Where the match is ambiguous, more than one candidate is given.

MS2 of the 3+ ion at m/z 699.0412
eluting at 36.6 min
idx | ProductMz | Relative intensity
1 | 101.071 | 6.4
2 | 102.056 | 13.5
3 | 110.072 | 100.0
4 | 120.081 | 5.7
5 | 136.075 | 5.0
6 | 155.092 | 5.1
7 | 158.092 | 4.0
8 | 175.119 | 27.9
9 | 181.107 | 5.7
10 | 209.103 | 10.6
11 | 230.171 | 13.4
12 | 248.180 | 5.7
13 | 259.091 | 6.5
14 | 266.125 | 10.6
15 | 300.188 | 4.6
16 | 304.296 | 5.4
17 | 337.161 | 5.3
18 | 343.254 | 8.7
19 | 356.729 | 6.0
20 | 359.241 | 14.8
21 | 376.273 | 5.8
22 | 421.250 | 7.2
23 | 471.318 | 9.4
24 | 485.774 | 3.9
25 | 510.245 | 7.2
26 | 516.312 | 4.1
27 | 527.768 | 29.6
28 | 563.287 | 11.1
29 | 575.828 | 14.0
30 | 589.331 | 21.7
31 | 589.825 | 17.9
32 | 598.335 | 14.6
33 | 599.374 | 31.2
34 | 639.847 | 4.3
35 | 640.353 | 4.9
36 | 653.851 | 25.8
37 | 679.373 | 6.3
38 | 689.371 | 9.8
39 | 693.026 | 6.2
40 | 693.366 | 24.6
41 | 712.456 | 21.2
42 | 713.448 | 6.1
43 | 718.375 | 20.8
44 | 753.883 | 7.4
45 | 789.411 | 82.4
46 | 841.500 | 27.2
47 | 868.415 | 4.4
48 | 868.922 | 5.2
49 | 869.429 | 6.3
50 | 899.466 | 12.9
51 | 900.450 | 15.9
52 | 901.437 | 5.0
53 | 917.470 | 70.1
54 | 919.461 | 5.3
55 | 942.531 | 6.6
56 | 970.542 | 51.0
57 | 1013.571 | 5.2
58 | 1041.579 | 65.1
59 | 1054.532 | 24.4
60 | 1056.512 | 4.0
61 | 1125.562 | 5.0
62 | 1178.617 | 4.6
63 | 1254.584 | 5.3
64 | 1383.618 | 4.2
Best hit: (tmt)-LQQLEEAHQAETEALR
ID confidence: 99%
Modified residues: a TMT 6/10/11-plex tag on the N-terminus | Error: +5.2 ppm | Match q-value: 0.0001 | Species: Rattus norvegicus | Neutral mass: 2094.102 Da | Order not fixed by the main ion series: T12-E13, A14-L15
Peaks accounted for:
| m/z | ion |
|---|---|
| 175.119 | y1 +R |
| 359.241 | y3 +AL |
| 589.331 | y5 +TE |
| 718.375 | y6 +E |
| 789.411 | y7 +A |
| 917.470 | y8 +Q |
| 1054.532 | y9 +H |
| 527.768 | y9²⁺ |
| 1125.562 | y10 +A |
| 563.287 | y10²⁺ |
| 343.254 | b1 +(tmt)-L |
| 471.318 | b2 +Q |
| 599.374 | b3 +Q |
| 712.456 | b4 +L |
| 841.500 | b5 +E |
| 970.542 | b6 +E |
| 1041.579 | b7 +A |
| 589.825 | b8²⁺ +H |
| 653.851 | b9²⁺ +Q |
| 689.371 | b10²⁺ +A |
| 158.092 | y1-NH3 |
| 899.466 | y8-H2O |
| 900.450 | y8-NH3 |
| 868.415 | y15-NH3²⁺ |
| 693.366 | precursor-NH3³⁺ |
| 181.107 | int(AH-CO) |
| 209.103 | int(AH) |
| 259.091 | int(EE) |
| 266.125 | int(HQ) |
| 337.161 | int(AHQ) |
| 101.071 | Imm-Q |
| 102.056 | Imm-E |
| 110.072 | Imm-H |
| 230.171 | cleaved tag |
| 868.922 | y15-NH3²⁺+i |
| 869.429 | y15-NH3²⁺+2i |

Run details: Sample organism: Rattus norvegicus. Sample details: material: adenohypophysis; multiplexed conditions: negative control and GnRH (gonadorelin) treated. Digested with trypsin. Spectra were acquired by HCD fragmentation; the instrument was Q Exactive HF.